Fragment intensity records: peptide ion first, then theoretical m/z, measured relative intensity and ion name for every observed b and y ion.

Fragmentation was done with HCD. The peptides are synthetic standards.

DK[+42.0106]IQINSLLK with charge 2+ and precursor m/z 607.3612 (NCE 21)
147.1128 [100] "y_1",
260.1969 [80] "y_2",
286.1397 [999] "b_2",
373.2809 [20] "y_3",
399.2238 [519] "b_3",
460.3130 [60] "y_4",
464.7949 [30] "y_8^2",
527.2824 [130] "b_4",
549.8477 [80] "y_9^2",
574.3559 [250] "y_5",
640.3665 [110] "b_5",
687.4399 [280] "y_6",
754.4094 [30] "b_6",
815.4985 [919] "y_7",
841.4414 [10] "b_7",
928.5826 [879] "y_8",
954.5255 [40] "b_8",
1067.6095 [60] "b_9"

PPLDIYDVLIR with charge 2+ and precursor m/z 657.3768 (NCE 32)
175.1190 [430] "y_1",
195.1128 [100] "b_2",
288.2030 [50] "y_2",
308.1969 [110] "b_3",
401.2871 [110] "y_3",
423.2238 [410] "b_4",
500.3555 [569] "y_4",
536.3079 [90] "b_5",
608.8505 [999] "y_10^2",
615.3824 [200] "y_5",
778.4457 [579] "y_6",
814.3981 [210] "b_7",
891.5298 [480] "y_7",
1006.5568 [869] "y_8",
1026.5507 [90] "b_9",
1119.6409 [460] "y_9",
1216.6936 [709] "y_10"

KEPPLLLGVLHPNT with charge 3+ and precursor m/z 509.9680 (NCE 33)
120.0655 [40] "y_1",
258.1448 [20] "b_2",
331.1612 [330] "y_3",
339.7129 [40] "b_6^2",
340.6899 [10] "y_6^2",
355.1976 [70] "b_3",
396.2549 [20] "b_7^2",
424.7657 [20] "b_8^2",
425.7427 [70] "y_8^2",
452.2504 [120] "b_4",
468.2201 [110] "y_4",
565.3344 [779] "b_5",
581.3042 [130] "y_5",
678.4185 [999] "b_6",
680.3726 [90] "y_6",
737.3940 [679] "y_7",
791.5026 [20] "b_7",
848.5240 [60] "b_8",
850.4781 [180] "y_8",
963.5622 [20] "y_9"

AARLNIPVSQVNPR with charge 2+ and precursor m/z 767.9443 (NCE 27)
175.1190 [250] "y_1",
272.1717 [400] "y_2",
299.1826 [310] "b_3",
526.3096 [160] "b_5",
639.3937 [210] "b_6",
896.4948 [999] "y_8",
1009.5789 [160] "y_9",
1123.6218 [180] "y_10",
1149.6738 [180] "b_11",
1236.7059 [260] "y_11",
1263.7168 [350] "b_12"

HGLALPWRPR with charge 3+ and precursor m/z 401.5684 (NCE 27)
175.1190 [20] "y_1",
195.0876 [100] "b_2",
272.1717 [40] "y_2",
308.1717 [30] "b_3",
356.2061 [90] "y_5^2",
379.2088 [90] "b_4",
412.7481 [30] "y_6^2",
448.2667 [90] "y_7^2",
492.2929 [70] "b_5",
504.8087 [190] "y_8^2",
533.3195 [999] "y_9^2",
614.3521 [10] "y_4",
711.4049 [70] "y_5"

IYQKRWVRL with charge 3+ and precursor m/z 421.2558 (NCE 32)
365.2296 [10] "y_5^2",
429.2770 [50] "y_6^2",
493.3063 [280] "y_7^2",
573.3508 [40] "y_4",
574.8380 [999] "y_8^2"

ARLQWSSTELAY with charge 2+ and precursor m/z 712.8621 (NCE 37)
182.0812 [529] "y_1",
228.1455 [40] "b_2",
253.1183 [230] "y_2",
341.2296 [30] "b_3",
371.7034 [80] "b_6^2",
469.2881 [200] "b_4",
655.3674 [150] "b_5",
742.3995 [140] "b_6",
829.4315 [100] "b_7",
930.4792 [130] "b_8",
1059.5217 [999] "b_9",
1172.6058 [100] "b_10",
1243.6429 [40] "b_11"